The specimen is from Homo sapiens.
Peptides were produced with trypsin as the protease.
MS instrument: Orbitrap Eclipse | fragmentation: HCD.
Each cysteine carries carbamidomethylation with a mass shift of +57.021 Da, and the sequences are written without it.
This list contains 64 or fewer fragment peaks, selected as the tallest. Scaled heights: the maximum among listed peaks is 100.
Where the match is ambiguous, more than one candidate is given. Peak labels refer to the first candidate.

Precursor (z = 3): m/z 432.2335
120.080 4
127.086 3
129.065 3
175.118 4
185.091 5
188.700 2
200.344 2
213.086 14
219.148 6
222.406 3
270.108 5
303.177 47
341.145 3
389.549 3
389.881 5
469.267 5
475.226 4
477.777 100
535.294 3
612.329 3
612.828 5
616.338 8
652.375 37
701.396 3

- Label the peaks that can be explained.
  b2 = 129.07 | y1 = 175.12 | int PD-CO = 185.09 | int PD = 213.09 | int GPD = 270.11 | y2 = 303.18 | b4 = 341.15 | y10+++ = 389.55 | y8-NH3++ = 469.27 | y4 = 475.23 | y8++ = 477.78 | y9++ = 535.29 | y11++ = 612.33 | int PRLLGD = 652.38 | y6 = 701.40

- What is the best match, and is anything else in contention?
  AGPDPRLLGDQR
Confidence: 99%